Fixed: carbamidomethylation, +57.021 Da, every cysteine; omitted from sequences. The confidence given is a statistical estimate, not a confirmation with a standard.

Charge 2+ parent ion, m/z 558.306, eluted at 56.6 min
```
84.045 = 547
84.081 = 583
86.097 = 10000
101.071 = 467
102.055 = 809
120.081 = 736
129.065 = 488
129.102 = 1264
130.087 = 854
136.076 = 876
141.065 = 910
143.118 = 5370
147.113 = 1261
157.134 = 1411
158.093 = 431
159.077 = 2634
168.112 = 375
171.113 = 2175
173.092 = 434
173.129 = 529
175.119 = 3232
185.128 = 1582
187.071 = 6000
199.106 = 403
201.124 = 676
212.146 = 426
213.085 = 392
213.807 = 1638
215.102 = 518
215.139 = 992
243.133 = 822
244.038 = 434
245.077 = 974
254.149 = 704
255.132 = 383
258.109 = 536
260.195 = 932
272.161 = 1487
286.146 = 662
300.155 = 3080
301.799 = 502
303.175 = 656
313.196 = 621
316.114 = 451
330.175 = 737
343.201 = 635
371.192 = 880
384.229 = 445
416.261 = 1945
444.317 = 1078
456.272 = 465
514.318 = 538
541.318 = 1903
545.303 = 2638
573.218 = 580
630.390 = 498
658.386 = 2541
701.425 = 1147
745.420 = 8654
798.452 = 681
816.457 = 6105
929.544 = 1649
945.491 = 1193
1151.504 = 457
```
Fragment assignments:
86.097 → immonium L/I
745.420 → y6
816.457 → y7
187.071 → b2
175.119 → y1
300.155 → b3
545.303 → y4
159.077 → a2
658.386 → y5
416.261 → y3
929.544 → y8
185.128 → LA internal
272.161 → a3
157.134 → LA-CO internal
215.139 → EL-CO internal
371.192 → b4
243.133 → EL internal
102.055 → immonium E
798.452 → y7-H2O
201.124 → SL internal
303.175 → y2
84.045 → immonium E-H2O
173.129 → SL-CO internal
101.071 → immonium Q
456.272 → y8-H2O²⁺
158.093 → y1-NH3
Putative peptide: GELASLELQR
ID confidence: 0.99
Lower-ranked matches: none in contention
PTMs: none; Monoisotopic mass: 1114.5982 Da; Intensity explained: 64%; Bonds covered: 8 of 9; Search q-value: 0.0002; From protein: Rootletin (Crocc, Q8CJ40); Position in protein: 1789-1798; Observed mass: 1114.597 Da; Residues whose order the peaks leave open: G1-E2

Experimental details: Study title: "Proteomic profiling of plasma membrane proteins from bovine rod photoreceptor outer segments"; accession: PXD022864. Species listed for the study: Bos taurus and Mus musculus. The sample: material: retina serial section; section number: 1. Protein digestion was performed with trypsin. The fragmentation method was HCD, and the measurements were made on Q Exactive HF.